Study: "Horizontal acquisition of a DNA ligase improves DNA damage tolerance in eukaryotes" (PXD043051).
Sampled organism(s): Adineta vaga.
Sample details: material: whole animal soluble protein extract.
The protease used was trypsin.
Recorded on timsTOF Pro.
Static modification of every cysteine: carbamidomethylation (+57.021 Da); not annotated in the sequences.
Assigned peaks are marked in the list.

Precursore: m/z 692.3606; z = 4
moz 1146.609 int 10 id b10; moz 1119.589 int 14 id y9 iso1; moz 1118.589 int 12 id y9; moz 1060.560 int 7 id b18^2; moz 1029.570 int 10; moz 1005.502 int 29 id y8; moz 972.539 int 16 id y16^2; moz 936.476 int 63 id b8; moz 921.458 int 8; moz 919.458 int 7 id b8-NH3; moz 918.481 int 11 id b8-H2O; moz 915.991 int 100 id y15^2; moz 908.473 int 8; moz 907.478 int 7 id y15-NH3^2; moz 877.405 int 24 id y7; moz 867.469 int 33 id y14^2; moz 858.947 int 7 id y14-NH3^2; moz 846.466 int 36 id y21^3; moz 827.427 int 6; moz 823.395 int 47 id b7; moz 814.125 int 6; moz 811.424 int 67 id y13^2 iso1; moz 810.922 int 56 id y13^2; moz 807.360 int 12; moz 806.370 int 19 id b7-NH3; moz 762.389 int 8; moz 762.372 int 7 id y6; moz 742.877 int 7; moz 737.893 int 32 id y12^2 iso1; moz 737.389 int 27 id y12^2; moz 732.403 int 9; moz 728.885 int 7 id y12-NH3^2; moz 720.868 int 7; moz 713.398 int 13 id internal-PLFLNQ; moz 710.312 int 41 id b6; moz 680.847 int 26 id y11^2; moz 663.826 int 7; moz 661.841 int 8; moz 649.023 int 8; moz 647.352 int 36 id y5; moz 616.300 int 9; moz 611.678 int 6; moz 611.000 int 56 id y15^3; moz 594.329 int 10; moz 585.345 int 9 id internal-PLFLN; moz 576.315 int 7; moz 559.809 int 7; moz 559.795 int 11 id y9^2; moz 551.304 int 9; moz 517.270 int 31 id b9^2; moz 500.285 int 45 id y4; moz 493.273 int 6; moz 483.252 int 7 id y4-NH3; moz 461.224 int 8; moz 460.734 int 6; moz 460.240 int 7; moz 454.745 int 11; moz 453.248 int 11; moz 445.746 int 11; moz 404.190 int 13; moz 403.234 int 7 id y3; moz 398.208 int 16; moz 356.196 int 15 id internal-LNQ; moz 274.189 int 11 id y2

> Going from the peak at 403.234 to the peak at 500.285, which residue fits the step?
Difference 97.051, in line with proline (P) (residue mass 97.053).

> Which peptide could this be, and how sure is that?
DNTLEHLLPLFLNQLKDDFPEVR
Chance of being right: 90%

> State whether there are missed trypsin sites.
After K16; 1 in total.

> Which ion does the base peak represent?
The peak at m/z 915.991 is the ion y15^2, which here means the last 15 residues (PLFLNQLKDDFPEVR), charge 2+.

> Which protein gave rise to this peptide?
Protein HGH1 homolog (EDS130_LOCUS9870, A0A813ZQG0, Adineta ricciae), residues 361 to 383 (other genes whose proteins hold it: 1).